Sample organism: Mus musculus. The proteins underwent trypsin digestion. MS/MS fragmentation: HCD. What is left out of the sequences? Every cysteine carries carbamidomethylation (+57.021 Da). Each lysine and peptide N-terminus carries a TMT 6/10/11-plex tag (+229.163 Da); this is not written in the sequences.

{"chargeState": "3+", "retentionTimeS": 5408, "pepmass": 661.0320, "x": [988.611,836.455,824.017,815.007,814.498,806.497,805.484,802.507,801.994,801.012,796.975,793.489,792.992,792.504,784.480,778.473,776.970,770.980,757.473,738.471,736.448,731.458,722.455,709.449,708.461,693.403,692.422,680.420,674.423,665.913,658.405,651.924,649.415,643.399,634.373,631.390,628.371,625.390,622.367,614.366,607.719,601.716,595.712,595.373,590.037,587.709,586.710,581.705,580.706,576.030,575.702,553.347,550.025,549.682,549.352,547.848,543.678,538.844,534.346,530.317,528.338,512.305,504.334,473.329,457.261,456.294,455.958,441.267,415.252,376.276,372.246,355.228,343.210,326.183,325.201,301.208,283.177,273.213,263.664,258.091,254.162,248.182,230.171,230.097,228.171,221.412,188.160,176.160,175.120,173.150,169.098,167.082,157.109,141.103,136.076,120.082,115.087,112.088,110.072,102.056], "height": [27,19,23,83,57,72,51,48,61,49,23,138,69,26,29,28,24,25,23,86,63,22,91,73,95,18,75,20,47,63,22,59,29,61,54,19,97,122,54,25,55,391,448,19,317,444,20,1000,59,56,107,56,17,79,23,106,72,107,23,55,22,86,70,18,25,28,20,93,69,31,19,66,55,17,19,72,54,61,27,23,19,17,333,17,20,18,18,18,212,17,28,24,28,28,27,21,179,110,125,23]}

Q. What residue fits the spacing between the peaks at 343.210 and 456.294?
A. The distance between the peaks is 113.084, which fits the residue mass of leucine or isoleucine (L/I), 113.084.

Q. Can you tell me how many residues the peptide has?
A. Its length is 15 residues.

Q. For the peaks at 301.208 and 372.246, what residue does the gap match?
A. A gap of 71.038 fits alanine (A), residue mass 71.037.

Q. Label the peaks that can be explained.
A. {"y1+": 175.120, "y3+": 343.210, "y4+": 456.294, "y6+": 709.449, "y6++": 355.228, "b1+": 301.208, "b2+": 372.246, "b6+": 836.455, "y1-H2O+": 157.109, "y3-H2O+": 325.201, "y3-NH3+": 326.183, "y5-NH3+": 595.373, "y6-NH3+": 692.422, "y7-H3PO4+": 778.473, "b3-H3PO4+": 441.267, "b4-H3PO4+": 512.305, "b5-H3PO4+": 625.390, "b6-H3PO4+": 738.471, "b8-H3PO4++": 504.334, "a1+": 273.213, "p-H3PO4+++": 628.371, "immonium R-NH3": 112.088, "cleaved tag": 230.171}

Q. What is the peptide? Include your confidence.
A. AAS[Phospho]ALLLRS[Phospho]PRLPAR
Posterior probability: 99%
Next best: none in contention

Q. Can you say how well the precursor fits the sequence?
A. The theoretical value, m/z 661.0285, yields a relative error of +5.2 ppm.

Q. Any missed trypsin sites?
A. The peptide has 2, after R8 and R11.